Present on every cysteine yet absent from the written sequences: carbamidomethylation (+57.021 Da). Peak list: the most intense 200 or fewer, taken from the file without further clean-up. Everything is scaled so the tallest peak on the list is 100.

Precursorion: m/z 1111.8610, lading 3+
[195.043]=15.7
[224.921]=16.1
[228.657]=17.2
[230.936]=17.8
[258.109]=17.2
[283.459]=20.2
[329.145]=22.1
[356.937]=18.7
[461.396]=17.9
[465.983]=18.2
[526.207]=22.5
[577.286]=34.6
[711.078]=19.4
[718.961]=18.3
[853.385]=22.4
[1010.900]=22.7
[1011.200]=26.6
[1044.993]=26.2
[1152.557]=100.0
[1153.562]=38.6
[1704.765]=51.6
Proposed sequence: ISSTAPTPDDIFPSVTPNPEDPHYSQFFAR [toss-up, 60%]
Identified fragments: 1152.557 [y9], 1704.765 [y14], 1153.562 [y9 isotope], 1044.993 [y18²⁺]

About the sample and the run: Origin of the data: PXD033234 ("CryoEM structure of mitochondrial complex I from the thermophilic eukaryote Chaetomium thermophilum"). The sample is from Thermochaetoides thermophila. Conditions of this sample: material: purified mitochondrial complex I. Proteolysis: trypsin. Instrument and fragmentation method: Orbitrap Fusion Lumos, HCD.